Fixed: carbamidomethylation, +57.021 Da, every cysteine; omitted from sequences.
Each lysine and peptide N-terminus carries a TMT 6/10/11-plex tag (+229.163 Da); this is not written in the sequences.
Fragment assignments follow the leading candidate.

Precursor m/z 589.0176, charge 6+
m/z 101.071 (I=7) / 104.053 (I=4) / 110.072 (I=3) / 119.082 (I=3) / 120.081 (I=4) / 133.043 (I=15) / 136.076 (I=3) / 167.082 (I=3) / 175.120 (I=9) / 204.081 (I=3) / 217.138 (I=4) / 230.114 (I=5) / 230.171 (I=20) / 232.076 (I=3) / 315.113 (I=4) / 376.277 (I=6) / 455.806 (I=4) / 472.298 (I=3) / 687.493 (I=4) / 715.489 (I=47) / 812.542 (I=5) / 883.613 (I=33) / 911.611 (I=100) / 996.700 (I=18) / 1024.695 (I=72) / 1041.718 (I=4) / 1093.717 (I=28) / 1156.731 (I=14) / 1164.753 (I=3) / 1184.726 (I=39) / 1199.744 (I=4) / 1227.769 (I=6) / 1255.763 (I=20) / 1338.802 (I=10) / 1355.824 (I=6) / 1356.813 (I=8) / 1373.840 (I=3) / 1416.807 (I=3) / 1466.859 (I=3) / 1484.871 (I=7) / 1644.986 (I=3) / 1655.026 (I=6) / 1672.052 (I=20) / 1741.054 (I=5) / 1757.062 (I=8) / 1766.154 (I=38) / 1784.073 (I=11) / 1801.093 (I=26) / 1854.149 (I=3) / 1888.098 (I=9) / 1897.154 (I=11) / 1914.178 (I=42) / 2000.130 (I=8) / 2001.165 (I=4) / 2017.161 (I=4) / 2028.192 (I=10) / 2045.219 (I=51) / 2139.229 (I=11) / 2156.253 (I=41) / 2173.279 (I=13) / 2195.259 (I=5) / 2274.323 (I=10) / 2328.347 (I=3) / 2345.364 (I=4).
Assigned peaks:
- 101.07: imm(Q)
- 104.05: imm(M)
- 133.04: imm(C(cam))
- 175.12: y1
- 204.08: int(CA-28)
- 230.11: int(TQ)
- 230.17: intact tag
- 232.08: int(CA)
- 687.49: a3
- 715.49: b3
- 812.54: b4
- 883.61: a5
- 911.61: b5
- 996.70: a6
- 1024.70: b6
- 1156.73: a7
- 1184.73: b7
- 1227.77: a8
- 1255.76: b8
- 1338.80: b9-18
- 1356.81: b9
- 1466.86: b10-18
- 1484.87: b10
- 1655.03: y10-17
- 1672.05: y10
- 1784.07: y11-17
- 1801.09: y11
- 1897.15: y12-17
- 1914.18: y12
- 2028.19: y13-17
- 2045.22: y13
- 2156.25: y14-17
- 2173.28: y14
- 2274.32: y15
- 2328.35: y16-17
- 2345.36: y16
Best match: AGKPVICATQMLESMIKKPRPTR
Posterior probability: 99%
Modified residues: only the fixed ones
Explained intensity: 79%
Bond coverage: 12 of 22
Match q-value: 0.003
From protein: Pyruvate kinase PKM (PKM, P14618)
Precursor neutral mass: 3528.062 Da
Order taken from the database: A1-K3, S14-T22

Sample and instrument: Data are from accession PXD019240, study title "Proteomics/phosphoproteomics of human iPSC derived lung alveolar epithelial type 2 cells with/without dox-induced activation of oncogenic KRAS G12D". In terms of species, the sample is from Homo sapiens. Experimental condition: strain: iPSC line with NKX2-1 GFP and SFTPC tdTomato reporters; material: iPSC-derived alveolar epithelial type 2 cells; genotype: doxycycline-inducible KRAS G12D in AAVS1; extract: whole proteome; tmt mix: doxycycline vs vehicle. Cleaved with trypsin. MS used: Q Exactive HF-X. Peaks come from MaxQuant's processed lists, in which most multiply charged fragments are given as 1+.